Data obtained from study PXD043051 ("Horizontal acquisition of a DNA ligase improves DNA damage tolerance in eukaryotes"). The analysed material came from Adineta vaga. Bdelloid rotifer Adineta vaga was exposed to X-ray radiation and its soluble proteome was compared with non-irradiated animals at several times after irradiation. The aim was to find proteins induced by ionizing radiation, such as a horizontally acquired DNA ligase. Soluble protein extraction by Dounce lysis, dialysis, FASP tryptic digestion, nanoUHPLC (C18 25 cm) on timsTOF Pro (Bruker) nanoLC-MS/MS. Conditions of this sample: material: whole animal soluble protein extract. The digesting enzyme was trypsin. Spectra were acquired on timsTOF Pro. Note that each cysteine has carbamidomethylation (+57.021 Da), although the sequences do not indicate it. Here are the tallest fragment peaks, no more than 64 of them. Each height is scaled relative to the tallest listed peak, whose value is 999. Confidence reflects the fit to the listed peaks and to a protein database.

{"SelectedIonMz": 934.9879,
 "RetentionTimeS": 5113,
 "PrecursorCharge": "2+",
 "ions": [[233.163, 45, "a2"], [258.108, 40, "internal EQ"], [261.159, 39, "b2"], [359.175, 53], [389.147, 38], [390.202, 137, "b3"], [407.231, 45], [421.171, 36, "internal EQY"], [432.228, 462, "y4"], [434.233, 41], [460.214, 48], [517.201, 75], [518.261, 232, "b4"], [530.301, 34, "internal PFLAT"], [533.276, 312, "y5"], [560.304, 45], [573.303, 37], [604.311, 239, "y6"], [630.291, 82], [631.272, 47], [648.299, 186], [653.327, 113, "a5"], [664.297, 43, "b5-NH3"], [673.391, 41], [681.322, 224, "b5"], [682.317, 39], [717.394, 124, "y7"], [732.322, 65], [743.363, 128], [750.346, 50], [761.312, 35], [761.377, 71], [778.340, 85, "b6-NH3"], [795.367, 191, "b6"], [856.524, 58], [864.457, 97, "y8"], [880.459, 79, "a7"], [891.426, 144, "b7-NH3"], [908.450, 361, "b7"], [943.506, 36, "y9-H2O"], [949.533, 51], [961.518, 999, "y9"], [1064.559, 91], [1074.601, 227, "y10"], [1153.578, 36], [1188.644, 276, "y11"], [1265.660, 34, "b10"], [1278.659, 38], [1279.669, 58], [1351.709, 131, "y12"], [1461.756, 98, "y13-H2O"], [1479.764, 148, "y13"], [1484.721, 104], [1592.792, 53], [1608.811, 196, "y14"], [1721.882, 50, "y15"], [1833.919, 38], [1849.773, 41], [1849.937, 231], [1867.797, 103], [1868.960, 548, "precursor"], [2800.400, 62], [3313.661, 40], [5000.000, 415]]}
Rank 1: FIEQYNLPFLATPMGK (very strong, 99%)
PTMs: none; Molecular formula: C89H133N19O23S; Calculated monoisotopic mass: 1867.9542 Da; Error: +3.7 ppm; Explained intensity: 69%; Backbone bonds with an ion: 12 of 15; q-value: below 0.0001